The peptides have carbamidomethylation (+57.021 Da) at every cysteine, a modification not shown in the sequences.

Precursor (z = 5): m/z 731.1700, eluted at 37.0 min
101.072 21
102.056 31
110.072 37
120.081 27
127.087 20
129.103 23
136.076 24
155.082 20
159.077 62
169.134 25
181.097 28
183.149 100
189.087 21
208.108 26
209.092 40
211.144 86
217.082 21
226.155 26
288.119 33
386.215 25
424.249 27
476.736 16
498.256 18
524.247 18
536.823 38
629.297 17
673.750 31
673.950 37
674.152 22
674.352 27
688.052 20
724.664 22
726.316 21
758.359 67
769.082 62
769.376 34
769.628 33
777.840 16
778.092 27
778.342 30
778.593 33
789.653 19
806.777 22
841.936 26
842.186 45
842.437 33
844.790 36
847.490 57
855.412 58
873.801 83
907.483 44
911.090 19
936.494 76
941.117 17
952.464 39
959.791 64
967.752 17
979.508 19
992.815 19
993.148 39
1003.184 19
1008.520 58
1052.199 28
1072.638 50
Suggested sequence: TGEPLMSESTSNIDQGPRDHSVQLPKPVHKPNR - fairly confident, 90%
Modifications: none | Molecular formula: C154H251N49O52S | Calculated monoisotopic mass: 3650.8223 Da | Mass error: -2.4 ppm | Share of listed intensity explained: 45% | Protein: Bromodomain adjacent to zinc finger domain protein 1A (BAZ1A, Q9NRL2) | Protein's organism: Homo sapiens | Neutral mass: 3650.814 Da | Order not shown by the fragments: T1-G2, P4-L5, D14-Q15, G16-L24, P25-K26, P27-K30, P31-R33
Fragment matches: 101.072 -> immonium Q, 102.056 -> immonium E, 110.072 -> immonium H, 159.077 -> b2, 288.119 -> b3, 386.215 -> y3, 424.249 -> y7++, 498.256 -> b5, 536.823 -> y9++, 629.297 -> b6, 673.750 -> y30^5, 673.950 -> y30^5 M+1, 674.152 -> y30^5 M+2, 674.352 -> y30^5 M+3, 688.052 -> y18+++, 769.082 -> y20+++, 806.777 -> y21+++, 844.790 -> y22+++, 847.490 -> y7, 873.801 -> y23+++, 907.483 -> y24+++, 936.494 -> y25+++, 979.508 -> y26+++, 1008.520 -> y27+++, 1052.199 -> y28+++, 1072.638 -> y9

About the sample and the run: Sample: Homo sapiens. Sample conditions: strain: HEK293; material: cells; fraction: 04. Proteolysis was carried out with trypsin. Fragmentation type: HCD.